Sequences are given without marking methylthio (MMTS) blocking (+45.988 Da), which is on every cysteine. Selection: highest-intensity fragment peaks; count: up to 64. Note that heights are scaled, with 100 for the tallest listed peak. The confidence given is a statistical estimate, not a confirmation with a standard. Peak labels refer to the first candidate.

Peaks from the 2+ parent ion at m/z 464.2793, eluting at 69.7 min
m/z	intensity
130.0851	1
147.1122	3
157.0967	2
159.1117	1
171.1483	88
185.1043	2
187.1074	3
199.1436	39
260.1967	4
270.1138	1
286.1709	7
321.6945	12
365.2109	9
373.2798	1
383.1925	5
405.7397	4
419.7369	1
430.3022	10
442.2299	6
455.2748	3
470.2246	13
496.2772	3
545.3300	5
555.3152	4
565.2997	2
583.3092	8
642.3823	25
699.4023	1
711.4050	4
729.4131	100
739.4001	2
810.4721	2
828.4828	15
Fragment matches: 147.1122 -> y(1) +K; 260.1967 -> y(2) +I; 373.2798 -> y(3) +L; 430.3022 -> y(4) +G; 545.3300 -> y(5) +D; 642.3823 -> y(6) +P; 321.6945 -> y(6)²⁺; 729.4131 -> y(7) +S; 365.2109 -> y(7)²⁺; 828.4828 -> y(8) +V; 199.1436 -> b(2) +VV; 130.0851 -> y(1)-NH3; 711.4050 -> y(7)-H2O; 810.4721 -> y(8)-H2O; 405.7397 -> y(8)-H2O²⁺; 171.1483 -> a(2); 455.2748 -> p-H2O²⁺; 159.1117 -> int VS-CO; 187.1074 -> int VS; 383.1925 -> int PDGL; 496.2772 -> int PDGLI
Peptide: VVSPDGLIK - 0.99
Mods: none
Molecular formula: C42H74N10O13
Calculated mass: 926.5437 Da
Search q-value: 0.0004
Taxon: Heligmosomoides polygyrus
Precursor neutral mass: 926.544 Da
Residues the ladder does not order: none

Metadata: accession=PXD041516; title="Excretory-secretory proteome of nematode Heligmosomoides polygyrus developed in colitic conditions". The material is from Heligmosomoides polygyrus bakeri. Digestion enzyme: trypsin. Measurements were performed with LTQ Orbitrap Elite as the instrument.